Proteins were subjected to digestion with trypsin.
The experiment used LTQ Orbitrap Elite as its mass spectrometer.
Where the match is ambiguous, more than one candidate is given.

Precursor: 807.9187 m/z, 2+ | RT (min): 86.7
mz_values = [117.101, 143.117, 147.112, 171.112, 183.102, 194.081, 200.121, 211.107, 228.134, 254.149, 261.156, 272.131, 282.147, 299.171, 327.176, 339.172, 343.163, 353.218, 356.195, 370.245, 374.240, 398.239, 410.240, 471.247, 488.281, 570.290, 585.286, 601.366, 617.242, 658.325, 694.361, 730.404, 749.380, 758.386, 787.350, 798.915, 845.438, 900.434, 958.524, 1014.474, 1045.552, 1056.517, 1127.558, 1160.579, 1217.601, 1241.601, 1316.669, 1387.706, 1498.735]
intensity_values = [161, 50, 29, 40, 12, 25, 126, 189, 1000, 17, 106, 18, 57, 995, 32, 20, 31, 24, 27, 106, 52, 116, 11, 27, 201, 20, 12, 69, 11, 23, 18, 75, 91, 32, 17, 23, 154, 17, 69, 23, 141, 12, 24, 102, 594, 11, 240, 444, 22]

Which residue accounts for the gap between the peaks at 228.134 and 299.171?
The difference is 71.037, which corresponds to alanine (A), residue mass 71.037.

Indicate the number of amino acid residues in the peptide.
It contains 15 residues.

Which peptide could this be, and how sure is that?
1. VQAVGDSIDEINLNK, 0.99

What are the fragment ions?
internal-AV-CO = 143.117, y_1 = 147.112, internal-AV = 171.112, b_2-NH3 = 211.107, b_2 = 228.134, y_2 = 261.156, b_3-NH3 = 282.147, b_3 = 299.171, internal-AVGD = 343.163, internal-QAVG = 356.195, a_4 = 370.245, y_3 = 374.240, b_4 = 398.239, internal-IDEI = 471.247, y_4 = 488.281, b_6 = 570.290, y_5 = 601.366, y_13^2 = 694.361, y_6 = 730.404, y_14-H2O^2 = 749.380, y_14^2 = 758.386, p-H2O^2 = 798.915, y_7 = 845.438, y_8 = 958.524, b_10 = 1014.474, y_9 = 1045.552, b_11 = 1127.558, y_10 = 1160.579, y_11 = 1217.601, b_12 = 1241.601, y_12 = 1316.669, y_13 = 1387.706, y_14-NH3 = 1498.735

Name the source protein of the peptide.
DUF148 domain-containing protein (HPBE_LOCUS3578, A0A183FBN5), residues 98 to 112.

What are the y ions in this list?
y1, y2, y3, y4, y5, y6, y7, y8, y9, y10, y11, y12, y13 and y14.

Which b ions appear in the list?
b2, b3, b4, b6, b10, b11 and b12.